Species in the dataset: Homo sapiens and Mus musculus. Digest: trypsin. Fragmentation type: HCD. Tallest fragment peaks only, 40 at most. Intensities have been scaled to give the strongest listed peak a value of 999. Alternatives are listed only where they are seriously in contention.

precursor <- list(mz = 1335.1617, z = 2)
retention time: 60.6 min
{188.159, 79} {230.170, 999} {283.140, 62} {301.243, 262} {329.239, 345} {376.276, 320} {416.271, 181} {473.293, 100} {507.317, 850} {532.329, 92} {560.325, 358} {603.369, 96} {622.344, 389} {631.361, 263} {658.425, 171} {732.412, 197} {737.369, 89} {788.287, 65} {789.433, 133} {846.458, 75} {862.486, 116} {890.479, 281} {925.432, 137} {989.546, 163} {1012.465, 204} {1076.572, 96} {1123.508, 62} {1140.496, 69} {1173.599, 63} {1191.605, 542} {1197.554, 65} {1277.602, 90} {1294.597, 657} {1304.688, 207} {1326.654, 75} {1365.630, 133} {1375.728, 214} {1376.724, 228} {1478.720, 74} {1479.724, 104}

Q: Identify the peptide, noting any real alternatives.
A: (+229.16)-VSGSATGTVSDLAPGQSGMDDMK(+229.16)
Confidence in the match: very strong, 99%

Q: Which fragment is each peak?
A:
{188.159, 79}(?) {230.170, 999}(intact tag) {283.140, 62}(int(PGQ)) {301.243, 262}(a1) {329.239, 345}(b1) {376.276, 320}(y1) {416.271, 181}(b2) {473.293, 100}(b3) {507.317, 850}(y2) {532.329, 92}(a4) {560.325, 358}(b4) {603.369, 96}(a5) {622.344, 389}(y3) {631.361, 263}(b5) {658.425, 171}(?) {732.412, 197}(b6) {737.369, 89}(y4) {788.287, 65}(?) {789.433, 133}(b7) {846.458, 75}(?) {862.486, 116}(a8) {890.479, 281}(b8) {925.432, 137}(y6) {989.546, 163}(b9) {1012.465, 204}(y7) {1076.572, 96}(b10) {1123.508, 62}(?) {1140.496, 69}(?) {1173.599, 63}(b11-H2O) {1191.605, 542}(b11) {1197.554, 65}(y9) {1277.602, 90}(?) {1294.597, 657}(y10) {1304.688, 207}(b12) {1326.654, 75}(p-NH3 2+) {1365.630, 133}(y11) {1375.728, 214}(b13) {1376.724, 228}(b13 iso1) {1478.720, 74}(y12) {1479.724, 104}(y12 iso1)

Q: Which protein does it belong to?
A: Pre-mRNA-splicing factor SYF1 (XAB2, Q9HCS7, Homo sapiens), residues 748 to 770; it is shared, with other genes numbering 1.

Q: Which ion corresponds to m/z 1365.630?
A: m/z 1365.630, ion y11, the last 11 residues (APGQSGMDDMK), charge 1+.

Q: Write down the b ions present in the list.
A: b1, b2, b3, b4, b5, b6, b7, b8, b9, b10, b11, b12 and b13.

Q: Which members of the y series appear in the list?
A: y1, y2, y3, y4, y6, y7, y9, y10, y11 and y12.